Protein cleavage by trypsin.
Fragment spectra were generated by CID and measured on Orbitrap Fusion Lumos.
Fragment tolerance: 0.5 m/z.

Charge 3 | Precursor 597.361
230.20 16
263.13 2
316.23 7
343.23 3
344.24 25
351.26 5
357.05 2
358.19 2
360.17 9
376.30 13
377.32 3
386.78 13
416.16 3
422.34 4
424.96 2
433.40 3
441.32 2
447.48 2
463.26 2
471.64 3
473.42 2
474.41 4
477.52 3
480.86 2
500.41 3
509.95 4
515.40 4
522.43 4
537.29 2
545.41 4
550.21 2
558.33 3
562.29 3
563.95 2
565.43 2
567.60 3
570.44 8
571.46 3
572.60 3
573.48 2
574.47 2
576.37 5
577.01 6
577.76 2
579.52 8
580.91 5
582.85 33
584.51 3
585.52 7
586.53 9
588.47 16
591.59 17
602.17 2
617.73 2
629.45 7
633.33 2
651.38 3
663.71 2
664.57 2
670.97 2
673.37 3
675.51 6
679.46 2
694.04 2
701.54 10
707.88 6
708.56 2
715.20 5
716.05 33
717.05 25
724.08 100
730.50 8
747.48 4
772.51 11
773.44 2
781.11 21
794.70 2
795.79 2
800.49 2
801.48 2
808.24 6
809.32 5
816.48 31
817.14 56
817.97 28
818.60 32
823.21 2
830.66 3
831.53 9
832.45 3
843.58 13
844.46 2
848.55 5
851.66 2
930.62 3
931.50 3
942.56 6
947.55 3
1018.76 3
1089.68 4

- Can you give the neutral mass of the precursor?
  From (m/z − 1.00728) × 3 we get 1789.061 Da.

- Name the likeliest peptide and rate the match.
  [TMT6plex]-NPFLAAVTTNRK[TMT6plex]
Assignment confidence: secure

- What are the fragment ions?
  y1: 376.30
y4: 747.48
y5: 848.55
y6: 947.55
y6²⁺: 474.41
y7: 1018.76
y7²⁺: 509.95
y8: 1089.68
y8²⁺: 545.41
y10²⁺: 675.51
y11²⁺: 724.08
b1: 344.24
b2: 441.32
b3: 588.47
b4: 701.54
b5: 772.51
b5²⁺: 386.78
b6: 843.58
b7: 942.56
y2-NH3: 515.40
y4-NH3: 730.50
y5-NH3: 831.53
a1: 316.23
precursor-H2O³⁺: 591.59
y1 isotope: 377.32
b5 isotope: 773.44
y5-NH3 isotope: 832.45
b6 isotope: 844.46

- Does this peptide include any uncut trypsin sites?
  1 missed: after R11.